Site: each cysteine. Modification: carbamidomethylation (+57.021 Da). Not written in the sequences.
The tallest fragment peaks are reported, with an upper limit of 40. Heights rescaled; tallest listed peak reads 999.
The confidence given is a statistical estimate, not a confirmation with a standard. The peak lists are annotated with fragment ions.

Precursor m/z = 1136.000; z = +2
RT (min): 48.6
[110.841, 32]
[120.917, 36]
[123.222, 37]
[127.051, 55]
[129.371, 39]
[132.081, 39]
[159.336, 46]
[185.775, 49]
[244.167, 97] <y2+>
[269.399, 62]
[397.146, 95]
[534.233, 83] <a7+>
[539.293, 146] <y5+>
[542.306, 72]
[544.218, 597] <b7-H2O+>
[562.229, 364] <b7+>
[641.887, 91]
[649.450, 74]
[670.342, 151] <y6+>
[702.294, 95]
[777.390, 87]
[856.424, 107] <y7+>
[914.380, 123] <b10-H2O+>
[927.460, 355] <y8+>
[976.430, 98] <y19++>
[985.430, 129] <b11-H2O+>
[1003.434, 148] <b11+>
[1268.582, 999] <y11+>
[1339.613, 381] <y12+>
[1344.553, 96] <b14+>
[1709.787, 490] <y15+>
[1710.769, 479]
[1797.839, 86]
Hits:
- FGDGGGAPSWAPEDAWMGTHPK: high
PTMs: none; Chemical formula: C102H139N27O31S; Monoisotopic mass: 2269.9851 Da; Share of listed intensity explained: 75%; Protein: tRNA-splicing endonuclease subunit Sen15 (TSEN15, Q8WW01); Observed mass: 2269.985 Da; Order not fixed by the main ion series: F1-D3, G4-A7, P8-W10, P12-D14, G18-H20, P21-K22

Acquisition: The biological source of the sample is Homo sapiens. Fragmentation: HCD.